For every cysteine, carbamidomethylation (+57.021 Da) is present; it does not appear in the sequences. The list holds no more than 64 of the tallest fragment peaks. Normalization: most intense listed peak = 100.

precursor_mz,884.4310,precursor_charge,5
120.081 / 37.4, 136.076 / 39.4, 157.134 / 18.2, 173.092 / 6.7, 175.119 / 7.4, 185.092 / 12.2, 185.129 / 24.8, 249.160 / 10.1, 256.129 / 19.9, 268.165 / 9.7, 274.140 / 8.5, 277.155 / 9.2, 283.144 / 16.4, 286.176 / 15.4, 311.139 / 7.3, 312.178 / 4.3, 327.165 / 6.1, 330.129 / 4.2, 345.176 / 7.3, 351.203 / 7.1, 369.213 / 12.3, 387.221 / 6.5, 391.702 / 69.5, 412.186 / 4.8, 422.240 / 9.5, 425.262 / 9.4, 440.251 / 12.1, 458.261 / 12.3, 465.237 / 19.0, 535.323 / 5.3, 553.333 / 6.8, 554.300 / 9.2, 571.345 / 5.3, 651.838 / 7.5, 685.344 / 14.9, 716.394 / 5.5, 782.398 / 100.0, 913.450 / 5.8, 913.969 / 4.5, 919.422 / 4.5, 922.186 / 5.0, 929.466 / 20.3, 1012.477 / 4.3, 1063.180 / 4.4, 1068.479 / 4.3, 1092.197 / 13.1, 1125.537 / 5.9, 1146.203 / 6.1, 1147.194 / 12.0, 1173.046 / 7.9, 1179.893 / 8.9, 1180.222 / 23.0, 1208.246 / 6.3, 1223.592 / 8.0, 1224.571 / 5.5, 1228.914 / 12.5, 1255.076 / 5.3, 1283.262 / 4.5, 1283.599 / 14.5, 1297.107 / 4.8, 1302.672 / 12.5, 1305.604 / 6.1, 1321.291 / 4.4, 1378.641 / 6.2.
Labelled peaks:
| m/z | ion |
|---|---|
| 175.119 | y1 +R |
| 312.178 | y2 +H |
| 425.262 | y3 +L |
| 554.300 | y4 +E |
| 685.344 | y5 +M |
| 782.398 | y6 +P |
| 391.702 | y6++ |
| 929.466 | y7 +F |
| 465.237 | y7++ |
| 1302.672 | y10 +PLY |
| 651.838 | y10++ |
| 1146.203 | y28+++ |
| 1179.893 | y29+++ +T |
| 1228.914 | y30+++ +F |
| 1283.262 | y31+++ +Y |
| 185.129 | b2 +LA |
| 286.176 | b3 +T |
| 387.221 | b4 +T |
| 458.261 | b5 +A |
| 571.345 | b6 +L |
| 1297.107 | b22++ |
| 268.165 | b3-H2O |
| 369.213 | b4-H2O |
| 440.251 | b5-H2O |
| 553.333 | b6-H2O |
| 716.394 | b7-H2O |
| 157.134 | a2 |
| 173.092 | AT internal |
| 249.160 | LY-CO internal |
| 256.129 | ATT-H2O internal |
| 274.140 | ATT internal |
| 277.155 | LY internal |
| 283.144 | YF-CO internal |
| 311.139 | YF internal |
| 345.176 | ATTA internal |
| 412.186 | YFT internal |
| 120.081 | immonium F |
| 136.076 | immonium Y |
| 1180.222 | y29+++ isotope |
| 1283.599 | y31+++ isotope |
ID: LATTALYFTYSALEEEM[Oxidation]ERNKDHPAFAPLYFPMELHR [probable, 90%]
Elemental formula: C202H297N49O59S2 | Precursor error: -0.0 ppm | Neutral mass: 4417.119 Da

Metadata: Source organism: Homo sapiens. Protease for the digest: trypsin. Note that fragmentation was by HCD.